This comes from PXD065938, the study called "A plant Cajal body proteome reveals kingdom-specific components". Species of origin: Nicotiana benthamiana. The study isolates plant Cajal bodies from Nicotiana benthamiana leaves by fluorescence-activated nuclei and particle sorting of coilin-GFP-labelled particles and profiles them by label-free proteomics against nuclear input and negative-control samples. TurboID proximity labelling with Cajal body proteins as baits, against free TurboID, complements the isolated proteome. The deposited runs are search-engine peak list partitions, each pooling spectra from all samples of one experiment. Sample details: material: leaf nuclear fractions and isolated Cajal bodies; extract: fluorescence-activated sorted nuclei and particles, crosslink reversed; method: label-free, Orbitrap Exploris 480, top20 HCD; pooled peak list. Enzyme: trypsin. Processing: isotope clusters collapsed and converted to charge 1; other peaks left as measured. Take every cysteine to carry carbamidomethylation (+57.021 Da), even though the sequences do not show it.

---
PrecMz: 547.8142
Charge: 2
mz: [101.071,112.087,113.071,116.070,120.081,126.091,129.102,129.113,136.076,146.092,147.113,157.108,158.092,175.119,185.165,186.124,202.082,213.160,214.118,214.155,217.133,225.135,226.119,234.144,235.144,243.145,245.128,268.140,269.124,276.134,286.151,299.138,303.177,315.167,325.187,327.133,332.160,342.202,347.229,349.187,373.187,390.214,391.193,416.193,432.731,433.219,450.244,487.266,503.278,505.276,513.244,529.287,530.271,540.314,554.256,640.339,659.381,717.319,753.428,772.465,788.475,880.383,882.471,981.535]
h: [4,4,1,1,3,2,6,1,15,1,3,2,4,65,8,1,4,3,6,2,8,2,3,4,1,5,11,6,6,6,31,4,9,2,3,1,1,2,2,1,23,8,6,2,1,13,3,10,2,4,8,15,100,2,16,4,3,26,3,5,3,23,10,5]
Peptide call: IVEIHGEGLK
Confidence in the match: probable
Monoisotopic mass: 1093.6132 Da
Error: +0.6 ppm
Intensity explained: 10%
Bonds covered: 7 of 9
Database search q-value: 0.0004
Neutral mass: 1093.614 Da
Order not shown by the fragments: E7-L9
Matched peaks: [(129.102, "y1-18"), (147.113, "y1"), (185.165, "a2"), (213.160, "b2"), (325.187, "b6^2"), (342.202, "b3"), (432.731, "y8-18^2"), (503.278, "y5"), (640.339, "y6"), (753.428, "y7"), (882.471, "y8"), (981.535, "y9")]